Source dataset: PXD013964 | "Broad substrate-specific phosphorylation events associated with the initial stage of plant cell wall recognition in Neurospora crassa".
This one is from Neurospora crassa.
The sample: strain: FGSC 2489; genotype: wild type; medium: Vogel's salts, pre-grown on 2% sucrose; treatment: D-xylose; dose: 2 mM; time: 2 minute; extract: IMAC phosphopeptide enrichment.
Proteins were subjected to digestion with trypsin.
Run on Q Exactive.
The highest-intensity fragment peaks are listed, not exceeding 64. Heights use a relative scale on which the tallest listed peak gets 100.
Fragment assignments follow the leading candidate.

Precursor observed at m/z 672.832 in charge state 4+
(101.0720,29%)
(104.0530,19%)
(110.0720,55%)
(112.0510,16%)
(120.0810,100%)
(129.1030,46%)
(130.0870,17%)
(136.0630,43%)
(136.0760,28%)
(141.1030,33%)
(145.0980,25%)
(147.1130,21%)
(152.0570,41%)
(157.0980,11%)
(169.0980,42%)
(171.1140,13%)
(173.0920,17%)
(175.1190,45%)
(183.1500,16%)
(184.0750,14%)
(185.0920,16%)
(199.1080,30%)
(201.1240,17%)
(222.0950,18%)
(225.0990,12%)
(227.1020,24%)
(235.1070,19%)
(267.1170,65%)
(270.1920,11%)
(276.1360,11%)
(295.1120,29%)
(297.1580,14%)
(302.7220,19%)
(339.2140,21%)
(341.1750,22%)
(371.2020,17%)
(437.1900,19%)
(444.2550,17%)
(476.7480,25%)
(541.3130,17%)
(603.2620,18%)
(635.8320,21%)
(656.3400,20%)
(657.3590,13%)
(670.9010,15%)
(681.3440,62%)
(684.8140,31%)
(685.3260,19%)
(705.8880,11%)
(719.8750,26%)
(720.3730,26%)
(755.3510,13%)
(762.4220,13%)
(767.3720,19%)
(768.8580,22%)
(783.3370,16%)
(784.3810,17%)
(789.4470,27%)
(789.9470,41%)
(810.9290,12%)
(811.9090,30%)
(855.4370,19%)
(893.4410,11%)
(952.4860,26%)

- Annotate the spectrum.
  immonium Q (101.07), immonium H (110.07), immonium F (120.08), y1-H2O (129.10), y1-NH3 (130.09), y1 (147.11), b2 (270.19), int. PAQ (297.16), b3-H3PO4 (339.21), y3 (371.20), b3 (437.19), y9++ (476.75), y5 (541.31), b5-H3PO4 (603.26), b11-H3PO4++ (635.83), y6 (656.34), b11++ (684.81), b13-H3PO4++ (719.88), b13-H3PO4++ iso1 (720.37), y7-NH3 (767.37), b13++ (768.86), y7 (784.38), y8 (855.44), y9 (952.49)

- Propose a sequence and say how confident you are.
  LRS[Phospho]PS[Phospho]PFRPAVPAISPAQDGISHK (near certain)

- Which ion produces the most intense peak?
  Ion immonium F is the peak at m/z 120.0810: the immonium ion of phenylalanine.